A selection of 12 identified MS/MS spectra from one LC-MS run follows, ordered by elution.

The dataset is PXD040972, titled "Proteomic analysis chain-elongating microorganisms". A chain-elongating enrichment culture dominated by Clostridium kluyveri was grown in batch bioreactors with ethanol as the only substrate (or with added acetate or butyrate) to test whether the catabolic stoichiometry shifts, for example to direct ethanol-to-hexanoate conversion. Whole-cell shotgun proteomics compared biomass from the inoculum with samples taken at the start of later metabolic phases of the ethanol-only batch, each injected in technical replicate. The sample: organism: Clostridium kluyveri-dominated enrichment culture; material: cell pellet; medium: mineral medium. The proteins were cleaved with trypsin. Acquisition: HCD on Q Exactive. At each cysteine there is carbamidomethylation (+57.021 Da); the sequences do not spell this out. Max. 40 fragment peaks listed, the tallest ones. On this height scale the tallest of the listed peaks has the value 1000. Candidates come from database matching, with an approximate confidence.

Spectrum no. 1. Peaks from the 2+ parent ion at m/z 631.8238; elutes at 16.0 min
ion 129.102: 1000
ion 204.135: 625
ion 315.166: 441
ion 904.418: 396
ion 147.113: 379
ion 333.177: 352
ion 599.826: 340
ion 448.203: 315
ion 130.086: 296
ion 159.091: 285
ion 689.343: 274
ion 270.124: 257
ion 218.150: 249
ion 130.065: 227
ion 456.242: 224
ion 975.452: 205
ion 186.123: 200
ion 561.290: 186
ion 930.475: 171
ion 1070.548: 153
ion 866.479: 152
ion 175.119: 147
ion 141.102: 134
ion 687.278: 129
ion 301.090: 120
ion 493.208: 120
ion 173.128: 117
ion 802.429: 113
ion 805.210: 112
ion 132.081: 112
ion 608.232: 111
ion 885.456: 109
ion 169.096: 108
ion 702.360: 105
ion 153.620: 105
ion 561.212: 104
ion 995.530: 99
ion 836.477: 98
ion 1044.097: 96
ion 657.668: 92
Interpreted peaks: 147.113 y1, 204.135 y2, 333.177 y3, 448.203 y4, 561.290 y5, 689.343 y7, 802.429 y8, 186.123 b2, 702.360 b7, 930.475 b9, 129.102 y1-H2O, 130.086 y1-NH3, 315.166 y3-H2O, 1070.548 y11-CH4SO, 169.096 b2-NH3, 599.826 prec-CH4SO²⁺
Shortlist:
  KGQM[Oxidation]IGAIDEGK - very strong

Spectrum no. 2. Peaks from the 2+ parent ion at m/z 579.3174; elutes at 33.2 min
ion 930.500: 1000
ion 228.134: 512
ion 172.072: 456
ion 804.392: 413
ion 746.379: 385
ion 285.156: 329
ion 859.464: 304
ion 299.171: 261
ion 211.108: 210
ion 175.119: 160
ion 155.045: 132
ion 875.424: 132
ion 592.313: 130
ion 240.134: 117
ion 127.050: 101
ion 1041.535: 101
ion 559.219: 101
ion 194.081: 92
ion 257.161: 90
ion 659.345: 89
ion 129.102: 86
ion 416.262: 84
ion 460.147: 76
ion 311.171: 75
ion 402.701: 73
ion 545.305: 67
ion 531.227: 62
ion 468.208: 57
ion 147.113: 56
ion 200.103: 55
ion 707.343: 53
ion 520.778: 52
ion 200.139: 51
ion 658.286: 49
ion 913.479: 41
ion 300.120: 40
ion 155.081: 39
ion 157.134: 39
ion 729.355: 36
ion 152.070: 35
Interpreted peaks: 175.119 y1, 416.262 y3, 545.305 y4, 659.345 y5, 746.379 y6, 859.464 y7, 930.500 y8, 228.134 b2, 299.171 b3, 729.355 y6-NH3, 913.479 y8-NH3, 1041.535 y9-NH3, 520.778 y9-H2O²⁺, 211.108 b2-NH3, 200.139 a2, 200.103 int(QA)
Shortlist:
  VQALSNEQLR - very strong
Probably mixed in: GNLAPDSCVVK (2+, m/z 580.29): 147.113 y1, 172.072 b2, 285.156 b3, 592.313 y5, 707.343 y6, 804.392 y7, 875.424 y8

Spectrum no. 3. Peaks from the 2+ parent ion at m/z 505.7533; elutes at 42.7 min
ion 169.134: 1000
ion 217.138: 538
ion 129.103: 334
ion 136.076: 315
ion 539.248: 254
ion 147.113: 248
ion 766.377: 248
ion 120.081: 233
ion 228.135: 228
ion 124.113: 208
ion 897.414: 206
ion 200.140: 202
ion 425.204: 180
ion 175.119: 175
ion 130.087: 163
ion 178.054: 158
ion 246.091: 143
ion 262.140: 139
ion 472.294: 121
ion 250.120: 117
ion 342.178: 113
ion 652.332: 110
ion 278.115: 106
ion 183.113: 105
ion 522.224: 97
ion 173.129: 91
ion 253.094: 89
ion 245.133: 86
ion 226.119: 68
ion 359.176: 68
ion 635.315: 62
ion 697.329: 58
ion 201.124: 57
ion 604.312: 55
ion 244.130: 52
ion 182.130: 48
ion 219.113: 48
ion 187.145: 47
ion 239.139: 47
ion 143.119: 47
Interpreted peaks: 147.113 y1, 262.140 y2, 425.204 y3, 539.248 y4, 652.332 y5, 766.377 y6, 897.414 y7, 245.133 b2, 359.176 b3, 129.103 y1-H2O, 130.087 y1-NH3, 244.130 y2-H2O, 522.224 y4-NH3, 217.138 a2, 200.140 int(NI-CO), 228.135 int(NI), 246.091 int(MN), 250.120 int(NY-CO), 278.115 int(NY), 342.178 int(NIN), 136.076 immonium Y
Shortlist:
  IMNINYDK - very strong

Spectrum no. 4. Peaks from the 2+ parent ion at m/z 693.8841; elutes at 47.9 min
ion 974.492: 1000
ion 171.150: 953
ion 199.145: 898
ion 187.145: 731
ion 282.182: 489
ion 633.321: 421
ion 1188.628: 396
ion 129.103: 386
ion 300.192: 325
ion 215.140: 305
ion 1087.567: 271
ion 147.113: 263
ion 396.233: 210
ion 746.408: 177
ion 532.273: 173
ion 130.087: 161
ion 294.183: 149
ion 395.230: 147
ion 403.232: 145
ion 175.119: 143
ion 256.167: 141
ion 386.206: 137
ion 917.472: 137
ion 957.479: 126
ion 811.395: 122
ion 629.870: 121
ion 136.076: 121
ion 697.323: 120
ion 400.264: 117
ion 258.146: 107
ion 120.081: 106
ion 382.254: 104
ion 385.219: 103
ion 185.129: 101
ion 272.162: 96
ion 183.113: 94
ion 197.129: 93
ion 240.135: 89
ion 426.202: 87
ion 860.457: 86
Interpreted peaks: 147.113 y1, 403.232 y3, 532.273 y4, 633.321 y5, 746.408 y6, 860.457 y7, 917.472 y8, 974.492 y9, 1087.567 y10, 1188.628 y11, 199.145 b2, 300.192 b3, 129.103 y1-H2O, 130.087 y1-NH3, 258.146 y2-NH3, 385.219 y3-H2O, 386.206 y3-NH3, 282.182 b3-H2O, 171.150 a2, 187.145 int(TL-CO), 197.129 int(TL-H2O), 215.140 int(TL), 272.162 int(TLG)
Shortlist:
  VVTLGGNLTEQQK - very strong

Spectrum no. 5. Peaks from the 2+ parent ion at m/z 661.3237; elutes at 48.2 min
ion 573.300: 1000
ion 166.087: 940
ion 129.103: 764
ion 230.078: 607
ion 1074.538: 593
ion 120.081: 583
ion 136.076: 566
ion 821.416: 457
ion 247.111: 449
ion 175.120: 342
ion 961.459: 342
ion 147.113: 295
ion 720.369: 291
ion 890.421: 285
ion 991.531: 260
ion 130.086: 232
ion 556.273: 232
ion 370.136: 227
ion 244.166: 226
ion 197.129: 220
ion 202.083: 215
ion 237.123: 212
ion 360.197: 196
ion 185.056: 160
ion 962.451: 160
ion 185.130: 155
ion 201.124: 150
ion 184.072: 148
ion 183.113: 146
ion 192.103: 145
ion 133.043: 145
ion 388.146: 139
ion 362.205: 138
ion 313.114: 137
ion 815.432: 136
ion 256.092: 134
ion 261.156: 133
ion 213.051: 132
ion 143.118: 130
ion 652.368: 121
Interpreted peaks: 147.113 y1, 261.156 y2, 362.205 y3, 573.300 y5, 720.369 y6, 821.416 y7, 991.531 y9, 230.078 b2, 388.146 b4, 129.103 y1-H2O, 130.086 y1-NH3, 556.273 y5-NH3, 213.051 b2-NH3, 313.114 b3-H2O, 370.136 b4-H2O, 202.083 a2, 120.081 immonium F
Shortlist:
  NDTGITFPNTNK - very strong

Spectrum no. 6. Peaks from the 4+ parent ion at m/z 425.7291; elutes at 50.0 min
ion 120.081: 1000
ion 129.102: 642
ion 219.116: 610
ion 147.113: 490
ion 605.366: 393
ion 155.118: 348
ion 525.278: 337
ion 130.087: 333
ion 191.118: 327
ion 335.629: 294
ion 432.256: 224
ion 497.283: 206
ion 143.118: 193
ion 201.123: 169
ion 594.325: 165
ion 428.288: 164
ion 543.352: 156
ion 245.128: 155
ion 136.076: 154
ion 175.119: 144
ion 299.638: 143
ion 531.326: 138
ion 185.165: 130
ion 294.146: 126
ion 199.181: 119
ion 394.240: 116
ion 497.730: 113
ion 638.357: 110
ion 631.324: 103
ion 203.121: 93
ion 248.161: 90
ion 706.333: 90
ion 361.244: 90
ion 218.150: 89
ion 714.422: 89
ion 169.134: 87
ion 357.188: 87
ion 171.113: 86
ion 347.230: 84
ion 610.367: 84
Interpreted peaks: 147.113 y1, 594.325 y6, 357.188 b3, 525.278 b5, 638.357 b6, 129.102 y1-H2O, 130.087 y1-NH3, 497.283 a5, 610.367 a6, 120.081 immonium F
Shortlist:
  AERPAIVMTHGFSGVK - strong

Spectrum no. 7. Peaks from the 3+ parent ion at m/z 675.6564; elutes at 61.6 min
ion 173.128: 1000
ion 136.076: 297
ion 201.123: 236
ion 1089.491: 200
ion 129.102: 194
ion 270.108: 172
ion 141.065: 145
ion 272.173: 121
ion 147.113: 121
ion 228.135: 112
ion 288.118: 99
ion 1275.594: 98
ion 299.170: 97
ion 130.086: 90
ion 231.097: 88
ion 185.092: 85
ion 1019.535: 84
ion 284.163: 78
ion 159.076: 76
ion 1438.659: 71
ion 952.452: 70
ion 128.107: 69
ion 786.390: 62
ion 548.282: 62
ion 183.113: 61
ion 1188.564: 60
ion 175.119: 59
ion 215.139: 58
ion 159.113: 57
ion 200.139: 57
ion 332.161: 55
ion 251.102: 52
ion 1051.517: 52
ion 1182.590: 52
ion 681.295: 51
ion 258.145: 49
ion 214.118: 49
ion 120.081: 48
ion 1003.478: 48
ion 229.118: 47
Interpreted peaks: 147.113 y1, 548.282 y4, 786.390 y6, 1089.491 y9, 1188.564 y10, 1275.594 y11, 1438.659 y12, 201.123 b2, 258.145 b3, 129.102 y1-H2O, 130.086 y1-NH3, 183.113 b2-H2O, 173.128 a2, 141.065 int(GT-H2O), 159.076 int(GT), 229.118 int(EV), 231.097 int(TE), 251.102 int(YS), 270.108 int(GTE-H2O), 288.118 int(GTE), 136.076 immonium Y
Shortlist:
  SLGTEVYSVSTDTHYTHK - very strong

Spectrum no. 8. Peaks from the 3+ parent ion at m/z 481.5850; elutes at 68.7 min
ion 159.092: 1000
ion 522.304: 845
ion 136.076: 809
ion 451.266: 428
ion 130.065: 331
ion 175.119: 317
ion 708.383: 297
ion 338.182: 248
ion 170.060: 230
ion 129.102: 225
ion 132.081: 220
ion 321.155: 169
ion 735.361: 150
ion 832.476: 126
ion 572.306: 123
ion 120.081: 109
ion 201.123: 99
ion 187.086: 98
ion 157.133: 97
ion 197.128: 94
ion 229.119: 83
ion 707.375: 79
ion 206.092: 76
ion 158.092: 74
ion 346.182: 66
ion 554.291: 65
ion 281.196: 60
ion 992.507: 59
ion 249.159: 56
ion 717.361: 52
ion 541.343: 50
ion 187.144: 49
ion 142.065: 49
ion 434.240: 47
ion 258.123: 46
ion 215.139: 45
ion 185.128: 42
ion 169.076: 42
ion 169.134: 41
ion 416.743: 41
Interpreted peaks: 175.119 y1, 338.182 y2, 451.266 y3, 522.304 y4, 708.383 y5, 572.306 b6, 735.361 b7, 158.092 y1-NH3, 321.155 y2-NH3, 434.240 y3-NH3, 346.182 y5-NH3²⁺, 281.196 b3-H2O, 554.291 b6-H2O, 717.361 b7-H2O, 707.375 a7, 157.133 int(AL-CO), 185.128 int(AL), 201.123 int(VE-CO), 229.119 int(VE), 258.123 int(WA), 136.076 immonium Y, 159.092 immonium W
Shortlist:
  KAVESGYWALYR - very strong

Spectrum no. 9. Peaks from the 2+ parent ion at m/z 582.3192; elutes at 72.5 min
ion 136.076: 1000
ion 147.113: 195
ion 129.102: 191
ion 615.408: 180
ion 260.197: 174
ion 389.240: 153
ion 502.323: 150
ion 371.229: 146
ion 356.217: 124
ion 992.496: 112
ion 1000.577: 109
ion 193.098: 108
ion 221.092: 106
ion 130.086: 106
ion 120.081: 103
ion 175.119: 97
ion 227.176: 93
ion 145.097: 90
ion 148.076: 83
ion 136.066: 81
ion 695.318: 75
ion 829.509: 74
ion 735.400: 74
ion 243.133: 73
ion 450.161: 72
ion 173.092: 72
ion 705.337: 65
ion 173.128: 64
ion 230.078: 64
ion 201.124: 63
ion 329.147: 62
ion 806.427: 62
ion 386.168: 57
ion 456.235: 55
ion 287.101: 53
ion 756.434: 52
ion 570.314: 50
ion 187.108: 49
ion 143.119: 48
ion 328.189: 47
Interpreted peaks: 147.113 y1, 260.197 y2, 389.240 y3, 502.323 y4, 615.408 y5, 829.509 y7, 221.092 b2, 450.161 b4, 129.102 y1-H2O, 130.086 y1-NH3, 371.229 y3-H2O, 193.098 a2, 227.176 int(II), 230.078 int(ND), 243.133 int(IE), 287.101 int(GND), 328.189 int(DVI), 329.147 int(NDV), 356.217 int(IIE), 386.168 int(GNDV), 136.076 immonium Y
Shortlist:
  YGNDVIIELK - very strong

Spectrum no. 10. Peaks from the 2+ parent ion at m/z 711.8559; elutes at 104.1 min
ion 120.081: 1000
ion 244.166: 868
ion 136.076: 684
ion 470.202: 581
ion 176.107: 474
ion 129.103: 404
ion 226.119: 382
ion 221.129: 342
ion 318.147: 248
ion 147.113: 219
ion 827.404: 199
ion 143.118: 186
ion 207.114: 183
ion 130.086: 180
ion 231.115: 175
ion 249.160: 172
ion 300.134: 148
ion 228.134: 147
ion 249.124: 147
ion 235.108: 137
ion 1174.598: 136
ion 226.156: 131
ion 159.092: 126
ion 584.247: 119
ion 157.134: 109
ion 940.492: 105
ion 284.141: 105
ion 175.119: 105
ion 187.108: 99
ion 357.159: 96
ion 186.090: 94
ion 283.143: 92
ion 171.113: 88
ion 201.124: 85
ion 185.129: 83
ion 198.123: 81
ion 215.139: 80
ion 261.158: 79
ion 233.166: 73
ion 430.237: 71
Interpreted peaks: 147.113 y1, 244.166 y2, 827.404 y7, 940.492 y8, 1174.598 y10, 249.124 b2, 129.103 y1-H2O, 130.086 y1-NH3, 226.156 y2-H2O, 231.115 b2-H2O, 318.147 b3-H2O, 221.129 a2, 207.114 int(SF-CO), 228.134 int(LN), 233.166 int(FL-CO), 235.108 int(SF), 261.158 int(FL), 284.141 int(PW), 470.202 int(PWAD), 120.081 immonium F, 159.092 immonium W
Shortlist:
  FTSFLNPWADPK - very strong

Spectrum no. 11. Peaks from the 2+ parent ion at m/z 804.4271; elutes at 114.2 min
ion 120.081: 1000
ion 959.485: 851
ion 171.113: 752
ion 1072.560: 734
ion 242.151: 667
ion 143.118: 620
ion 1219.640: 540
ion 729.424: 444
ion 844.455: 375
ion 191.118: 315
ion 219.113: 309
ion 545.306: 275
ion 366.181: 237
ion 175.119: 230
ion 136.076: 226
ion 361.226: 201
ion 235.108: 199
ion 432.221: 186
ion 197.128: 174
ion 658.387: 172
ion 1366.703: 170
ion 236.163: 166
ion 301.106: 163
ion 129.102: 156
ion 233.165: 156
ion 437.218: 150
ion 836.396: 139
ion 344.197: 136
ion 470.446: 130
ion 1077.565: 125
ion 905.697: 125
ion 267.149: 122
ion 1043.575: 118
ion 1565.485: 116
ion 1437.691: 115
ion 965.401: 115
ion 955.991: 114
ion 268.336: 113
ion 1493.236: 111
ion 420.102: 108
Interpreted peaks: 175.119 y1, 432.221 y4, 545.306 y5, 658.387 y6, 729.424 y7, 844.455 y8, 959.485 y9, 1072.560 y10, 1219.640 y11, 1366.703 y12, 171.113 b2, 242.151 b3, 143.118 a2, 191.118 int(AF-CO), 219.113 int(AF), 366.181 int(AFF), 120.081 immonium F
Shortlist:
  AVAFFIDDALLAGER - very strong

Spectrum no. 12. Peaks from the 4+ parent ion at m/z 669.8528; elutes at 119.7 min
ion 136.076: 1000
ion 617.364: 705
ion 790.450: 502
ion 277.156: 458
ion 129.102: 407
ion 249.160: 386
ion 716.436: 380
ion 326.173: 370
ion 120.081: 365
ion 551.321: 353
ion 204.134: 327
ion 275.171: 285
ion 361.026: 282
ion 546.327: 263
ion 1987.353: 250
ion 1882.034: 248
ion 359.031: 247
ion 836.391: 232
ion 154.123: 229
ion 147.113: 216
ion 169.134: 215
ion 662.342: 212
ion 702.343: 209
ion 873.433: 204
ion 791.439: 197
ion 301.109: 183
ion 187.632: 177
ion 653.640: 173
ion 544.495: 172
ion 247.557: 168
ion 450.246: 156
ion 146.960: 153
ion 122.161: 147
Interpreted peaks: 147.113 y1, 204.134 y2, 275.171 y3, 546.327 y6, 617.364 y7, 716.436 y8, 277.156 b2, 129.102 y1-H2O, 702.343 b7-NH3, 249.160 a2, 136.076 immonium Y
Shortlist:
  LYVANASPATPDNLYADALVASALAGK - strong